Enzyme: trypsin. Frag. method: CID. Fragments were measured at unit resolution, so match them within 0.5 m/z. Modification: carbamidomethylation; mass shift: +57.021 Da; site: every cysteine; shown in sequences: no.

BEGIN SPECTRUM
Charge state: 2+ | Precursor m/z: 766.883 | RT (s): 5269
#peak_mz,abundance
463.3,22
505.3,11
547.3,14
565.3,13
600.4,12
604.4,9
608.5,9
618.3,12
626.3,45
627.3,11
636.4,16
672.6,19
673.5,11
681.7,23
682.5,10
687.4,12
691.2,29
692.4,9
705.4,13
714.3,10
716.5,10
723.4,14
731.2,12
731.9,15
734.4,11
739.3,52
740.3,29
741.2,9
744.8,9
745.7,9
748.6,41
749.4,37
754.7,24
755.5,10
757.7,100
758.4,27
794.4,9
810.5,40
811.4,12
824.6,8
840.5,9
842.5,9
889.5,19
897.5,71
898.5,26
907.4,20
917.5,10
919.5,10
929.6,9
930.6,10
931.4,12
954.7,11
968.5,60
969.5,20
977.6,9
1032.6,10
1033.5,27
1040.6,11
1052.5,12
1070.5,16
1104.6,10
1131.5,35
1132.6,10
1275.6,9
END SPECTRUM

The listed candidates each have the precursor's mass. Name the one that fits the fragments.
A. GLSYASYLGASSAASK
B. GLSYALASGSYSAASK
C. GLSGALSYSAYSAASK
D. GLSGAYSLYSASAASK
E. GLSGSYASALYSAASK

Best fit: E
The b and y ions that match come to 5 for A, 6 for B, 7 for C, 7 for D and 15 for E.

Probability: 0.99
Peak labels: y5 at 463.3; b6 at 565.3; b7-H2O at 618.3; y6 at 626.3; y6 M+1 at 627.3; b7 at 636.4; b8 at 723.4; y7 at 739.3; y7 M+1 at 740.3; precursor-H2O^2 at 757.7; b9 at 794.4; y8 at 810.5; y8 M+1 at 811.4; b10-H2O at 889.5; y9 at 897.5; y9 M+1 at 898.5; b10 at 907.4; y10 at 968.5; y10 M+1 at 969.5; b11-H2O at 1052.5; b11 at 1070.5; y11 at 1131.5; y11 M+1 at 1132.6; y13 at 1275.6